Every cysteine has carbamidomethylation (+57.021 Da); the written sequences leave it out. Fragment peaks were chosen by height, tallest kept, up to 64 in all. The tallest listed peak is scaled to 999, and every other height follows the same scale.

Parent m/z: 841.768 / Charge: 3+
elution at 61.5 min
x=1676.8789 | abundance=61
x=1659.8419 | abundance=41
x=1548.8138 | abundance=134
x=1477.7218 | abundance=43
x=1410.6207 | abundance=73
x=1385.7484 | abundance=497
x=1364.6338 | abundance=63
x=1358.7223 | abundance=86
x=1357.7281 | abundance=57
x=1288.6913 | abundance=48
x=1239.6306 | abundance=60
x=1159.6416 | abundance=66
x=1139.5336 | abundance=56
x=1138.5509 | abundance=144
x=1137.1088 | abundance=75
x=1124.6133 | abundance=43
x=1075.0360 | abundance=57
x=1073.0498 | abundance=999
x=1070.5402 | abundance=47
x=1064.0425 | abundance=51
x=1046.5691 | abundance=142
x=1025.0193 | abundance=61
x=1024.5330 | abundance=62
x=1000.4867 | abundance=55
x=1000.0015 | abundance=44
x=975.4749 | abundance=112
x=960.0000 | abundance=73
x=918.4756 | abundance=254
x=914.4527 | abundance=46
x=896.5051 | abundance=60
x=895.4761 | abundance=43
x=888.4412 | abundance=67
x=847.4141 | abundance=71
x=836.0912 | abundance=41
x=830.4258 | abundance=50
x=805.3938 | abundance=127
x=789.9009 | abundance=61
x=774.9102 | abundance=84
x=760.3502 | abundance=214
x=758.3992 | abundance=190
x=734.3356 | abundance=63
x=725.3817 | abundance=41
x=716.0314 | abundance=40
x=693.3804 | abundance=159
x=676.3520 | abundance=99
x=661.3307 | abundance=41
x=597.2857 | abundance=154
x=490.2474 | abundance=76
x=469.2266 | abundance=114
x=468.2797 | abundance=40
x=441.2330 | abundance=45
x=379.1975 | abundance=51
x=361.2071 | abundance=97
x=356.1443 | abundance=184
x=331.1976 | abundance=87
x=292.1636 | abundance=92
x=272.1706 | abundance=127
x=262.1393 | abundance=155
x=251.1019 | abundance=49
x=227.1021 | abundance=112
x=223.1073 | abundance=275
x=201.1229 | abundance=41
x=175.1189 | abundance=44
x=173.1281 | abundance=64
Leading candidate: SYKPEEIQYPELKIESVEVDK
How sure: 0.99
Alternatives: nothing close
Theoretical neutral mass: 2522.2792 Da
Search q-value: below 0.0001
Species: Nasonia vitripennis
Observed mass: 2522.282 Da
Stretches of unproven order: S1-Y2, S16-V17, D20-K21
Matched peaks:
x=1676.8789 | abundance=61 | assignment=y14
x=1659.8419 | abundance=41 | assignment=y14-NH3
x=1548.8138 | abundance=134 | assignment=y13
x=1477.7218 | abundance=43 | assignment=b12
x=1410.6207 | abundance=73 | assignment=unassigned
x=1385.7484 | abundance=497 | assignment=y12
x=1364.6338 | abundance=63 | assignment=b11
x=1358.7223 | abundance=86 | assignment=unassigned
x=1357.7281 | abundance=57 | assignment=unassigned
x=1288.6913 | abundance=48 | assignment=y11
x=1239.6306 | abundance=60 | assignment=unassigned
x=1159.6416 | abundance=66 | assignment=y10
x=1139.5336 | abundance=56 | assignment=unassigned
x=1138.5509 | abundance=144 | assignment=b9
x=1137.1088 | abundance=75 | assignment=y19²⁺
x=1124.6133 | abundance=43 | assignment=unassigned
x=1075.0360 | abundance=57 | assignment=unassigned
x=1073.0498 | abundance=999 | assignment=y18²⁺
x=1070.5402 | abundance=47 | assignment=unassigned
x=1064.0425 | abundance=51 | assignment=y18-H2O²⁺
x=1046.5691 | abundance=142 | assignment=y9
x=1025.0193 | abundance=61 | assignment=unassigned
x=1024.5330 | abundance=62 | assignment=y17²⁺
x=1000.4867 | abundance=55 | assignment=unassigned
x=1000.0015 | abundance=44 | assignment=unassigned
x=975.4749 | abundance=112 | assignment=b8
x=960.0000 | abundance=73 | assignment=y16²⁺
x=918.4756 | abundance=254 | assignment=y8
x=914.4527 | abundance=46 | assignment=unassigned
x=896.5051 | abundance=60 | assignment=unassigned
x=895.4761 | abundance=43 | assignment=y15²⁺
x=888.4412 | abundance=67 | assignment=unassigned
x=847.4141 | abundance=71 | assignment=b7
x=836.0912 | abundance=41 | assignment=precursor-NH3³⁺
x=830.4258 | abundance=50 | assignment=y14-NH3²⁺
x=805.3938 | abundance=127 | assignment=y7
x=789.9009 | abundance=61 | assignment=unassigned
x=774.9102 | abundance=84 | assignment=y13²⁺
x=760.3502 | abundance=214 | assignment=int. PEEIQY
x=758.3992 | abundance=190 | assignment=y19³⁺
x=734.3356 | abundance=63 | assignment=b6
x=725.3817 | abundance=41 | assignment=unassigned
x=716.0314 | abundance=40 | assignment=unassigned
x=693.3804 | abundance=159 | assignment=y12²⁺
x=676.3520 | abundance=99 | assignment=y6
x=661.3307 | abundance=41 | assignment=unassigned
x=597.2857 | abundance=154 | assignment=int. PEEIQ
x=490.2474 | abundance=76 | assignment=y4
x=469.2266 | abundance=114 | assignment=int. PEEI
x=468.2797 | abundance=40 | assignment=int. PELK
x=441.2330 | abundance=45 | assignment=unassigned
x=379.1975 | abundance=51 | assignment=b3
x=361.2071 | abundance=97 | assignment=y3
x=356.1443 | abundance=184 | assignment=int. PEE
x=331.1976 | abundance=87 | assignment=unassigned
x=292.1636 | abundance=92 | assignment=int. YK
x=272.1706 | abundance=127 | assignment=unassigned
x=262.1393 | abundance=155 | assignment=y2
x=251.1019 | abundance=49 | assignment=b2
x=227.1021 | abundance=112 | assignment=int. PE
x=223.1073 | abundance=275 | assignment=a2
x=201.1229 | abundance=41 | assignment=unassigned
x=175.1189 | abundance=44 | assignment=unassigned
x=173.1281 | abundance=64 | assignment=unassigned

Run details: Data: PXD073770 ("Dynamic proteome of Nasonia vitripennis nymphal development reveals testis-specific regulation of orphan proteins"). Species of origin: Nasonia vitripennis. Protease for the digest: trypsin. Spectrometer: Q Exactive HF.